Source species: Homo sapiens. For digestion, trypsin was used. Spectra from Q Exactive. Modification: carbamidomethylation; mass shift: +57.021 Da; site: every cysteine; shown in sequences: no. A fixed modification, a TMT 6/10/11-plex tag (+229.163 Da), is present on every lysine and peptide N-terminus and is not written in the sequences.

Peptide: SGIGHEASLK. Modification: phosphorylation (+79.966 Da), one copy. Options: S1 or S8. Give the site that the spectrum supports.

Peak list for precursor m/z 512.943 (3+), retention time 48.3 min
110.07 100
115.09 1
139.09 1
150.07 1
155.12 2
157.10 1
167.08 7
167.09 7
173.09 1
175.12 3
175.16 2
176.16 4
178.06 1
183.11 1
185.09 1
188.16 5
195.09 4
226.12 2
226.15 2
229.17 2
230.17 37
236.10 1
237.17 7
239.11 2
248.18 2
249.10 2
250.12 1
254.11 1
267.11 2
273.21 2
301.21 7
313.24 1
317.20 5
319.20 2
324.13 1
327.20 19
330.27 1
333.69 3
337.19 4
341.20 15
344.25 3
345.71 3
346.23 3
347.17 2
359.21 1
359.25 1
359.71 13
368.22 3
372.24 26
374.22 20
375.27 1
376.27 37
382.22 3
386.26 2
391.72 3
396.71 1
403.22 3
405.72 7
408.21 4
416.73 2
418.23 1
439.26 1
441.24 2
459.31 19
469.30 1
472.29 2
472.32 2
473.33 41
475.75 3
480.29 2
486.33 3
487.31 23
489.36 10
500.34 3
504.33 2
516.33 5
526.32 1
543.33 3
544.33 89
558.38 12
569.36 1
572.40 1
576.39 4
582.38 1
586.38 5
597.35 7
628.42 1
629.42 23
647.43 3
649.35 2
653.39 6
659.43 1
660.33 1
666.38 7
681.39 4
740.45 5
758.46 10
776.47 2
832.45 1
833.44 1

Take b2 at 374.22, b3 at 487.31 and b4 at 544.33: this evidence fits S8 and not S1. SGIGHEAS[Phospho]LK, modified at S8.

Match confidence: very high, 99%
Peak assignments:
110.07: imm. H
167.09: int. GH-CO
195.09: int. GH
230.17: whole tag
239.11: int. HE-CO
249.10: int. HE-H2O
267.11: int. HE
317.20: b1
324.13: int. GHE
341.20: b5(2+)
346.23: a2
359.25: y1-NH3
374.22: b2
376.27: y1
396.71: b6-H2O(2+)
405.72: b6(2+)
441.24: b7(2+)
459.31: a3
469.30: b3-H2O
475.75: b8-H3PO4(2+)
480.29: p-H3PO4(3+)
487.31: b3
489.36: y2
516.33: a4
526.32: b4-H2O
544.33: b4
558.38: y3-H3PO4
629.42: y4-H3PO4
653.39: a5
681.39: b5
758.46: y5-H3PO4